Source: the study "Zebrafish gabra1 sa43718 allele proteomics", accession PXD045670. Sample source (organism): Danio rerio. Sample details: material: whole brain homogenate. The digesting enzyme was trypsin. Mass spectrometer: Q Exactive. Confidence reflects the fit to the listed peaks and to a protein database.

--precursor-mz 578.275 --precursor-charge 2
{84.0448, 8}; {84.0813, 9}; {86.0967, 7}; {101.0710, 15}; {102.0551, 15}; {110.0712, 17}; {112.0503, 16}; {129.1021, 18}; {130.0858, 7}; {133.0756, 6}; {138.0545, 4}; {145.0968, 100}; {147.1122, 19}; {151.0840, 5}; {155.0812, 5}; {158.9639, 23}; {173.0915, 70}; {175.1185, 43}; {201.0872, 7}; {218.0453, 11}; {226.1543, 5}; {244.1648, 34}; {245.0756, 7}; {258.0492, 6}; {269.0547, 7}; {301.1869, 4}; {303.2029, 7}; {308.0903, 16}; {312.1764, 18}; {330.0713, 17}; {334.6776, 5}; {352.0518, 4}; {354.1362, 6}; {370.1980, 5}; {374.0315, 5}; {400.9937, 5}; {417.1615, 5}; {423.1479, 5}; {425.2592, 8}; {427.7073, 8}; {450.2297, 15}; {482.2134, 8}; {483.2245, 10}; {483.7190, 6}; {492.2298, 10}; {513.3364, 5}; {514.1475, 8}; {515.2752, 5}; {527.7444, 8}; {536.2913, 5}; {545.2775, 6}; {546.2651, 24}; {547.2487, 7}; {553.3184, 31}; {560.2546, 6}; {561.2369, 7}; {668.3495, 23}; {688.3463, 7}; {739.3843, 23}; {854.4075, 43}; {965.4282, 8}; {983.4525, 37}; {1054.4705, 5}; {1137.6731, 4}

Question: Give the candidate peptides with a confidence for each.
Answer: TAEDADQLHR
Posterior probability: 99%
Other possibilities: -

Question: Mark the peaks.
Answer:
- immonium E-18, 84.04
- immonium L/I, 86.10
- immonium Q, 101.07
- immonium E, 102.06
- immonium H, 110.07
- a2, 145.10
- b2-18, 155.08
- b2, 173.09
- y1, 175.12
- AE internal, 201.09
- ED internal, 245.08
- y2, 312.18
- y5^2, 334.68
- y6^2, 370.20
- b4, 417.16
- y3, 425.26
- y7^2, 427.71
- b9-18^2, 482.21
- y8-18^2, 483.22
- y8-17^2, 483.72
- y8^2, 492.23
- y9^2, 527.74
- y4-17, 536.29
- y4, 553.32
- y5, 668.35
- y6, 739.38
- y7, 854.41
- y8-18, 965.43
- y8, 983.45